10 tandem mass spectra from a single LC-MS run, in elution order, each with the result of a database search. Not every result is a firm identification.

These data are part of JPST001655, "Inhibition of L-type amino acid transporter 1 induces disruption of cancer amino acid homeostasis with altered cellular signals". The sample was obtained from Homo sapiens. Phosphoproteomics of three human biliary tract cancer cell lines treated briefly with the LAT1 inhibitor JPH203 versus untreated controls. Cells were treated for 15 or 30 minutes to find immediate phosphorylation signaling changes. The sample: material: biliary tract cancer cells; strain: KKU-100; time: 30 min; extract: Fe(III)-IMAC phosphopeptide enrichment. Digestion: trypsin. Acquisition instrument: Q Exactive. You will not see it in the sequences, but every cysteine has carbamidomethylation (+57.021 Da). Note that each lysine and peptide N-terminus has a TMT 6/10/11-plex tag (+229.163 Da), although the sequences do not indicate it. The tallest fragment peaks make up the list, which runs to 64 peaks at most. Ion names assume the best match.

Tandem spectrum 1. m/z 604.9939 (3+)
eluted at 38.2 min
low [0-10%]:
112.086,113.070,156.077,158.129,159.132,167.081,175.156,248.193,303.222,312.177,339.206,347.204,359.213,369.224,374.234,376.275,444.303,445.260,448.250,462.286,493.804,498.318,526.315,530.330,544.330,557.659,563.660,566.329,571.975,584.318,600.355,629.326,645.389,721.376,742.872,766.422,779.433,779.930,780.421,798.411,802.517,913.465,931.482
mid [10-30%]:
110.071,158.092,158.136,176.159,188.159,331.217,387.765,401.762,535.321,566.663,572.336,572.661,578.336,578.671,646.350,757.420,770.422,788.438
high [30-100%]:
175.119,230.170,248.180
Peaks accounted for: {"175.119": "y1", "347.204": "y3", "448.250": "y4", "646.350": "y6", "331.217": "b1", "445.260": "b2", "802.517": "b3", "401.762": "b3^2", "493.804": "b5^2", "158.092": "y1-NH3", "629.326": "y6-NH3", "913.465": "y9-H3PO4", "535.321": "b6-H3PO4^2", "303.222": "a1", "572.336": "parent-H3PO4^3", "112.086": "immonium R-NH3", "230.170": "whole tag"}
Top hit: TNKPST[+79.9663]PTTATR (prob. 0.95) / TNKPS[+79.9663]TPTTATR (prob. 0.05)
The site of the modification is ambiguous.
Formula: C68[13C]8H132N19[15N]2O27P
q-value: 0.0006

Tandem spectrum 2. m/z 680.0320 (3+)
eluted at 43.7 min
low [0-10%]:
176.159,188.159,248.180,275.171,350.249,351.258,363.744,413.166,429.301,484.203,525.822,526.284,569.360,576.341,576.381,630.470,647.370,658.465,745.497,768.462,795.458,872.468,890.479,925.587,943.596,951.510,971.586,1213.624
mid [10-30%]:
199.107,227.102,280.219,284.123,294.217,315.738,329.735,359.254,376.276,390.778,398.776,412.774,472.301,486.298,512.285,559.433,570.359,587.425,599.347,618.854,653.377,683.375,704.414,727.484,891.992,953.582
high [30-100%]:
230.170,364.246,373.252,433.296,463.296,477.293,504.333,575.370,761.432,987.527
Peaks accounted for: {"376.276": "y1", "433.296": "y2", "504.333": "y3", "575.370": "y4", "704.414": "y5", "761.432": "y6", "890.479": "y7", "987.527": "y8", "1213.624": "y10", "587.425": "b1", "294.217": "b1^2", "658.465": "b2", "329.735": "b2^2", "526.284": "b5^2", "872.468": "y7-H2O", "727.484": "b3-H3PO4", "364.246": "b3-H3PO4^2", "412.774": "b4-H3PO4^2", "953.582": "b5-H3PO4", "477.293": "b5-H3PO4^2", "525.822": "b6-H3PO4^2", "618.854": "b8-H3PO4^2", "683.375": "b9-H3PO4^2", "559.433": "a1", "630.470": "a2", "647.370": "parent-H3PO4^3", "199.107": "internal-PE-CO", "227.102": "internal-PE", "284.123": "internal-PEG", "413.166": "internal-EPEG", "484.203": "internal-PEGEA", "230.170": "whole tag"}
Top hit: KAS[+79.9663]PEPEGEAAGK (prob. 0.99)
Formula: C77[13C]12H148N18[15N]3O30P
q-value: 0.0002

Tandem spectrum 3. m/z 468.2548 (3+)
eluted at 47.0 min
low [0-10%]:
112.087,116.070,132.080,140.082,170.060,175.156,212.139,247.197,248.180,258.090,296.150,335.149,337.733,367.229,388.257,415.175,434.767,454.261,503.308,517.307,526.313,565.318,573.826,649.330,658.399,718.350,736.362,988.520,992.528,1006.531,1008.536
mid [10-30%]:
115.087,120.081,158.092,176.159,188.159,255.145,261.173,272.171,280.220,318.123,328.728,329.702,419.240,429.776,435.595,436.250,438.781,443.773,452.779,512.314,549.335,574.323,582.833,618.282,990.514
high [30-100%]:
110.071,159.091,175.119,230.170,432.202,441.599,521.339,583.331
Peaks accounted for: {"175.119": "y1", "272.171": "y2", "419.240": "y3", "649.330": "y5", "158.092": "y1-NH3", "255.145": "y2-NH3", "718.350": "y6-H3PO4", "328.728": "b2-H3PO4^2", "443.773": "b4-H3PO4^2", "517.307": "b5-H3PO4^2", "435.595": "parent-H3PO4^3", "112.087": "immonium R-NH3", "120.081": "immonium F", "230.170": "whole tag"}
Top hit: KS[+79.9663]TEFPR (prob. 0.98)
Formula: C54[13C]8H102N13[15N]2O19P

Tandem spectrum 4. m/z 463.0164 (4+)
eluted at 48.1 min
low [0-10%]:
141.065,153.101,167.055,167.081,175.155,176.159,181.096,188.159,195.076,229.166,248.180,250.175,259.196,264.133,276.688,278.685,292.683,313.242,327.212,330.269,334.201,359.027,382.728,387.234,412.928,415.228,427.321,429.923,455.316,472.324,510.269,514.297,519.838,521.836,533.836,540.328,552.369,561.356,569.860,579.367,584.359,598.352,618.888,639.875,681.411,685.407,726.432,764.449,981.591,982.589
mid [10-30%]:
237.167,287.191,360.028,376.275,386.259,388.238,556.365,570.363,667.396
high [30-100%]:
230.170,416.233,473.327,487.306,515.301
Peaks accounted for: {"376.275": "y1", "473.327": "y2", "237.167": "y2^2", "287.191": "b1", "416.233": "b2", "515.301": "b3", "533.836": "b6^2", "598.352": "b7^2", "455.316": "y2-H2O", "556.365": "y3-H3PO4", "278.685": "y3-H3PO4^2", "685.407": "y4-H3PO4", "521.836": "y5-H3PO4^2", "570.363": "y6-H3PO4^2", "618.888": "y7-H3PO4^2", "639.875": "b8-H3PO4^2", "259.196": "a1", "388.238": "a2", "487.306": "a3", "552.369": "internal-PPK", "584.359": "internal-PKE", "681.411": "internal-PPKE", "230.170": "whole tag"}
Top hit: GEVPPKET[+79.9663]PK (prob. 0.99)
Formula: C72[13C]12H141N15[15N]3O25P
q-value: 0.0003

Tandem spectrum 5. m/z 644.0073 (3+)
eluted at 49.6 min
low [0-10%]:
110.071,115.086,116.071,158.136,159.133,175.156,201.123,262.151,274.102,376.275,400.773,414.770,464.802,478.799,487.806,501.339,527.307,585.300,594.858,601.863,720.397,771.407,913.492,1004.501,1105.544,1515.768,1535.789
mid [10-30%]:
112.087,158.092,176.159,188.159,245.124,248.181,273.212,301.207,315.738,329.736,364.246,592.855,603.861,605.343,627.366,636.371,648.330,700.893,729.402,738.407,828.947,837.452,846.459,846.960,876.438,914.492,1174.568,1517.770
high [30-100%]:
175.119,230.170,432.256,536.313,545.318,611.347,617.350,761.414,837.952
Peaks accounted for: {"175.119": "y1", "262.151": "y2", "432.256": "y4", "648.330": "y6", "761.414": "y7", "876.438": "y8", "1004.501": "y9", "1105.544": "y10", "301.207": "b1", "329.736": "b2^2", "585.300": "b6^2", "158.092": "y1-NH3", "245.124": "y2-NH3", "1174.568": "y11-H3PO4", "364.246": "b3-H3PO4^2", "414.770": "b4-H3PO4^2", "478.799": "b5-H3PO4^2", "536.313": "b6-H3PO4^2", "592.855": "b7-H3PO4^2", "636.371": "b8-H3PO4^2", "700.893": "b9-H3PO4^2", "729.402": "b10-H3PO4^2", "273.212": "a1", "611.347": "parent-H3PO4^3", "201.123": "internal-LS", "274.102": "internal-SEG", "112.087": "immonium R-NH3", "230.170": "whole tag"}
Top hit: AKS[+79.9663]TQDLSEGISR (prob. 0.98)
Formula: C72[13C]8H139N20[15N]2O30P
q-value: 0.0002

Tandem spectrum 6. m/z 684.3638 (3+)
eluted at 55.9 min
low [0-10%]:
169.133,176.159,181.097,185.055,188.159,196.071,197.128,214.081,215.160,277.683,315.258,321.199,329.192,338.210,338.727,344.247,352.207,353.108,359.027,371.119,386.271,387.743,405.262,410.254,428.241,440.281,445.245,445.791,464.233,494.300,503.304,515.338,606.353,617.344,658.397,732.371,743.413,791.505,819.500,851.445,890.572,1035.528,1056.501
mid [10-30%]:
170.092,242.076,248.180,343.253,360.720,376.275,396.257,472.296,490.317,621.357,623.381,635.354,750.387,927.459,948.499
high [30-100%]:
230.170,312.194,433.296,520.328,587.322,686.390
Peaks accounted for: {"376.275": "y1", "490.317": "y2", "621.357": "y3", "851.445": "y5", "948.499": "y6", "1035.528": "y7", "617.344": "y9^2", "386.271": "b1", "277.683": "b3^2", "440.281": "b2-NH3", "623.381": "b4-H3PO4", "312.194": "b4-H3PO4^2", "360.720": "b5-H3PO4^2", "819.500": "b6-H3PO4", "410.254": "b6-H3PO4^2", "503.304": "b8-H3PO4^2", "230.170": "whole tag"}
Top hit: RAPS[+79.9663]PVVSPTEMNK (prob. 0.99)
Formula: C80[13C]8H150N21[15N]2O28PS
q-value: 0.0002

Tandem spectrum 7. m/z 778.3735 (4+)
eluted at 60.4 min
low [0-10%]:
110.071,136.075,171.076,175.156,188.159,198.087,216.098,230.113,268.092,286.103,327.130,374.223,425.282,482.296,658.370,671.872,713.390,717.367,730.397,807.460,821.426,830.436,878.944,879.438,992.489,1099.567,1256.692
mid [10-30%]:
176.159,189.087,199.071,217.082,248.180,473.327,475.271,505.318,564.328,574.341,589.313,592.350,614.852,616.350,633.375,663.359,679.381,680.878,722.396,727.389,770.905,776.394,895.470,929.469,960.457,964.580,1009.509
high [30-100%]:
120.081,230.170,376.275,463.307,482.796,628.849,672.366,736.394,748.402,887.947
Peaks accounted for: {"376.275": "y1", "463.307": "y2", "592.350": "y3", "679.381": "y4", "425.282": "b3^2", "964.580": "b4", "482.796": "b4^2", "564.328": "b5^2", "1256.692": "b6", "628.849": "b6^2", "672.366": "b7^2", "736.394": "b8^2", "830.436": "b10^2", "887.947": "b11^2", "574.341": "y3-H2O", "748.402": "y5-H3PO4", "895.470": "y6-H3PO4", "1009.509": "y7-H3PO4", "663.359": "b7-H2O^2", "727.389": "b8-H2O^2", "770.905": "b9-H2O^2", "821.426": "b10-H2O^2", "878.944": "b11-H2O^2", "879.438": "b11-NH3^2", "929.469": "b12-H2O^2", "171.076": "internal-ST-H2O", "189.087": "internal-ST", "198.087": "internal-SQ-H2O", "199.071": "internal-ES-H2O", "216.098": "internal-SQ", "217.082": "internal-ES", "230.113": "internal-TQ", "120.081": "immonium F", "136.075": "immonium Y", "230.170": "whole tag"}
Top hit: YKVDYESQSTDTQNFS[+79.9663]SESK (prob. 0.90)
Formula: C123[13C]12H208N28[15N]3O50P
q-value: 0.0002

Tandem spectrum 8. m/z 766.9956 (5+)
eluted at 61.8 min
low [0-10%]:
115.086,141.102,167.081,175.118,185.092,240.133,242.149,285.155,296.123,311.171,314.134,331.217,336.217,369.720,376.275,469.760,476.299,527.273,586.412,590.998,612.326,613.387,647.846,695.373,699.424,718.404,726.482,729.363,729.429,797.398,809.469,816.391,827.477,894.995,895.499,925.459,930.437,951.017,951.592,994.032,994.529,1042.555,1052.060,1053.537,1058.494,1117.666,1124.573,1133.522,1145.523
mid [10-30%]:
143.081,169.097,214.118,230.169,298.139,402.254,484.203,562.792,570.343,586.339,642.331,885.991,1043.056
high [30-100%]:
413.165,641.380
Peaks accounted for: {"175.118": "y1", "726.482": "y4", "951.592": "y6", "476.299": "y6^2", "331.217": "b1", "402.254": "b2", "570.343": "b4", "641.380": "b5", "809.469": "b7", "1053.537": "b9", "1124.573": "b10", "1117.666": "y8-H3PO4", "729.429": "y11-H3PO4^2", "885.991": "y14-H3PO4^2", "994.032": "y16-H3PO4^2", "1042.555": "y17-H3PO4^2", "613.387": "a5", "214.118": "internal-AAA", "240.133": "internal-APA", "242.149": "internal-AVA", "285.155": "internal-AAAA", "296.123": "internal-PSE-H2O", "298.139": "internal-PAE", "311.171": "internal-APAA", "314.134": "internal-PSE", "413.165": "internal-PAED", "484.203": "internal-PAEDA", "230.169": "whole tag", "994.529": "y16-H3PO4^2 13C", "1043.056": "y17-H3PO4^2 13C"}
Top hit: TAPAAPAEDAVAAAAAAPSEPSEPSRPS[+79.9663]PQPKPR (prob. 0.80) / TAPAAPAEDAVAAAAAAPSEPSEPS[+79.9663]RPSPQPKPR (prob. 0.10)
The site of the modification is ambiguous.

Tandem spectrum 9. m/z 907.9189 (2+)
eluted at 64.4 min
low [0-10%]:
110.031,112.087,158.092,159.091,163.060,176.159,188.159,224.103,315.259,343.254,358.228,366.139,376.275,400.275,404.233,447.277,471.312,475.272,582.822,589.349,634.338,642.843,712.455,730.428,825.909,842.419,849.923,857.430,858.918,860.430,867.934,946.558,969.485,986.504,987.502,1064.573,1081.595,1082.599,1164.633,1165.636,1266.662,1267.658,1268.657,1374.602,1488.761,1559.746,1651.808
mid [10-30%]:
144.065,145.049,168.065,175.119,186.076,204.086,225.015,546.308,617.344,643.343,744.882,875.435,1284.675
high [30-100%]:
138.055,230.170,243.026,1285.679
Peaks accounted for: {"175.119": "y1", "875.435": "y8", "343.254": "b1", "400.275": "b2", "158.092": "y1-NH3", "857.430": "y8-H2O", "1374.602": "y15-H3PO4", "842.419": "b8-H3PO4", "315.259": "a1", "112.087": "immonium R-NH3", "159.091": "immonium W", "230.170": "whole tag"}
Top hit: LGSGGS[+79.9663]GDGPSVSWSR (prob. 0.55) / LGS[+79.9663]GGSGDGPSVSWSR (prob. 0.30)
The site of the modification is ambiguous.

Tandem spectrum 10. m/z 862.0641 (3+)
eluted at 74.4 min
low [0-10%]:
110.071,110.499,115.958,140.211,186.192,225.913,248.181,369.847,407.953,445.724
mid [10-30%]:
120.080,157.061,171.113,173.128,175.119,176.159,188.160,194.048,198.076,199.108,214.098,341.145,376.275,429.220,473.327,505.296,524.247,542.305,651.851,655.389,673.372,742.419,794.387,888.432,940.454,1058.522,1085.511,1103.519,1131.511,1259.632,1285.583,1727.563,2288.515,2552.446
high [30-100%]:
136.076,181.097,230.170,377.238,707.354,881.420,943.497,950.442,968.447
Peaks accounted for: {"175.119": "y1", "377.238": "b1", "505.296": "b2", "707.354": "b4", "794.387": "b5", "881.420": "b6", "968.447": "b7", "1131.511": "b8", "429.220": "y4-H3PO4", "542.305": "y5-H3PO4", "655.389": "y6-H3PO4", "742.419": "y7-H3PO4", "943.497": "y9-H3PO4", "1058.522": "y10-H3PO4", "950.442": "b7-H2O", "940.454": "a7", "1103.519": "a8", "171.113": "internal-LG", "181.097": "internal-PT-H2O", "199.108": "internal-PT", "120.080": "immonium F", "136.076": "immonium Y", "230.170": "whole tag"}
Top hit: FQSDSSSYPTVDSNSLLGQS[+79.9663]R (prob. 0.99)
Formula: C103[13C]4H168N28[15N]O43P